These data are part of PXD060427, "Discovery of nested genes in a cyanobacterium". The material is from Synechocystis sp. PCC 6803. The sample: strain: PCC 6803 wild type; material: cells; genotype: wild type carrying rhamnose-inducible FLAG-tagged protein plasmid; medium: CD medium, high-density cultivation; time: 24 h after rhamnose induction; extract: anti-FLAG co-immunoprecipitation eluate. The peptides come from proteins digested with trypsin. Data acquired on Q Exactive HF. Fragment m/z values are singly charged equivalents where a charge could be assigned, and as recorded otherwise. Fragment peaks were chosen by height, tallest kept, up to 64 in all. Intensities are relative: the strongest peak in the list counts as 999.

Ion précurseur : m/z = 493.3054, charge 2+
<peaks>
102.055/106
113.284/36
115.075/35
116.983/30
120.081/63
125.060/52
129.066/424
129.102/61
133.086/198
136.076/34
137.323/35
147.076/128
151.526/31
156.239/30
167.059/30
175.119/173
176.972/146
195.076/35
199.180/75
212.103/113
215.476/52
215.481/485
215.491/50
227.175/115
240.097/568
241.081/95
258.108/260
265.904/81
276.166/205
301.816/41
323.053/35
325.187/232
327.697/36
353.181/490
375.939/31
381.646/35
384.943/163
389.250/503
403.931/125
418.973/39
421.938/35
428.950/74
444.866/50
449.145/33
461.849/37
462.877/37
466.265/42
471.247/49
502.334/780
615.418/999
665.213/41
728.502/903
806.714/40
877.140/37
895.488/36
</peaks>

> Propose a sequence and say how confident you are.
EQILLLTR
Certainty: 99%

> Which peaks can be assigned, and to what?
a1 at 102.055, y1 at 175.119, internal IL-CO at 199.180, internal IL at 227.175, b2-H2O at 240.097, b2-NH3 at 241.081, b2 at 258.108, y2 at 276.166, b3-H2O at 353.181, y3 at 389.250, b4-H2O at 466.265, y4 at 502.334, y5 at 615.418, y6 at 728.502

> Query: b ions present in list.
b2.

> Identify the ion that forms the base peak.
m/z 615.418 is labelled y5, which refers to the last 5 residues (LLLTR), charge 1+.

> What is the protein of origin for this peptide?
GTPase Era (era, Q55526), residues 215 to 222.

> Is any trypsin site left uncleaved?
It has none.